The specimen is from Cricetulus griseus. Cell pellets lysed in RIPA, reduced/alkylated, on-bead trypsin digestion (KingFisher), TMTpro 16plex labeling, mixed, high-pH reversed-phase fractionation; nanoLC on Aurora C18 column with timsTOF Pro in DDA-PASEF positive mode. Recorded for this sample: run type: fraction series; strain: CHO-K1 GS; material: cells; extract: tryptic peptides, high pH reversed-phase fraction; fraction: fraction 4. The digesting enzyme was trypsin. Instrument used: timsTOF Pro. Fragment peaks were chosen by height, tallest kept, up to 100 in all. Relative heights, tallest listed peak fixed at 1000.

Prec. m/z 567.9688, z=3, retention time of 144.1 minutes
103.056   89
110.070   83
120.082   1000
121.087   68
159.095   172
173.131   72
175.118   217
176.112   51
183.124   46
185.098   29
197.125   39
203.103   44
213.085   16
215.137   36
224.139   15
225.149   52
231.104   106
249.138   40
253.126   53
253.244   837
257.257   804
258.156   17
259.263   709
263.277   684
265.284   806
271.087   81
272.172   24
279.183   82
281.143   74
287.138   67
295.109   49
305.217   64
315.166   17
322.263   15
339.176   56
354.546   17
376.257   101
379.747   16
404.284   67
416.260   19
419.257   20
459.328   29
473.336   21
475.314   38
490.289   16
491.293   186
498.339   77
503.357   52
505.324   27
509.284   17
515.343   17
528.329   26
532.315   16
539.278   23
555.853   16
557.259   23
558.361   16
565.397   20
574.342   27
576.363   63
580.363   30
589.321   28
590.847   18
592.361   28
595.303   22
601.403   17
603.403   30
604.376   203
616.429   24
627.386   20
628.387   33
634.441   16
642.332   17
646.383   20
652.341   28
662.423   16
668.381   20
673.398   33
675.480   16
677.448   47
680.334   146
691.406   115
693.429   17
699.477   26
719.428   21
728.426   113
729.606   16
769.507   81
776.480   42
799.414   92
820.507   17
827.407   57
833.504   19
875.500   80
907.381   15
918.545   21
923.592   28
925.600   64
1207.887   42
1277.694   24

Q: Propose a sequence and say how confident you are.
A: [+304.2071]-ASC[+57.0215]GFFTELLPR [high, 99%]

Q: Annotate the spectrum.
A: 120.08 -> F immonium | 121.09 -> F immonium 13C | 175.12 -> y1 | 272.17 -> y2 | 305.22 -> whole tag | 376.26 -> b1 | 498.34 -> y4 | 627.39 -> y5 | 652.34 -> a4 | 680.33 -> b4 | 728.43 -> y6 | 799.41 -> a5 | 827.41 -> b5 | 875.50 -> y7

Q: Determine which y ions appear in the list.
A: y1, y2, y4, y5, y6 and y7.

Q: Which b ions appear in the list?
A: b1, b4 and b5.